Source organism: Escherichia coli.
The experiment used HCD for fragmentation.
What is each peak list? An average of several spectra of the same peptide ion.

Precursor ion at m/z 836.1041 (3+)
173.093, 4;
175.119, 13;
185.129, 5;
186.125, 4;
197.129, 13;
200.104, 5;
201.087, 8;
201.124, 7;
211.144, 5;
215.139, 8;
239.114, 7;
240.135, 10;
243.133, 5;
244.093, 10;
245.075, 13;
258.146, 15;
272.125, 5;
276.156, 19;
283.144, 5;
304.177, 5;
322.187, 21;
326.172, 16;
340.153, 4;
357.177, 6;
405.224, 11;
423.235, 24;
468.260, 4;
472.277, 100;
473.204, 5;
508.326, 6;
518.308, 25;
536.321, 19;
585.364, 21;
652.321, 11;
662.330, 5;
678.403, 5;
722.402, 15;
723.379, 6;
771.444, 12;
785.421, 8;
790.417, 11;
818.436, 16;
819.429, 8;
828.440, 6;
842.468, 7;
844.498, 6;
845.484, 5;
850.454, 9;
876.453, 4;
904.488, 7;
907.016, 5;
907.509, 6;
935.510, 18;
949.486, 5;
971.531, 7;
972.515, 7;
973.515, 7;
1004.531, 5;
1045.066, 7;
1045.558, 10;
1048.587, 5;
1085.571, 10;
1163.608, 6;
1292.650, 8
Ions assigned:
y2+ 276.156
y4+ 472.277
y5+ 585.364
y6+ 771.444
y7+ 842.468
b2+ 185.129
b3+ 322.187
b4+ 423.235
b5+ 536.321
b6+ 722.402
b8+ 935.510
b8++ 468.260
b9+ 1048.587
b10+ 1163.608
b11+ 1292.650
y2-H2O+ 258.146
b3-H2O+ 304.177
b4-H2O+ 405.224
b5-H2O+ 518.308
b7-H2O+ 818.436
b7-NH3+ 819.429
a5+ 508.326
a8+ 907.509
PV internal 197.129
QA internal 200.104
LP internal 211.144
TL internal 215.139
HT internal 239.114
EL internal 243.133
DE internal 245.075
PVE internal 326.172
Assignment: AIHTLWNVLDELD[Oxidation]QAWLPVEK
Certainty: high
Chemical formula: C116H176N28O34
Share of listed intensity explained: 66%
From protein: 2,3-bisphosphoglycerate-dependent phosphoglycerate mutase (gpmA, P62707)
Protein positions: 63-83
Protein's organism: Escherichia coli
Order taken from the database: A1-I2, N7-V8, L12-Q14, P18-V19, E20-K21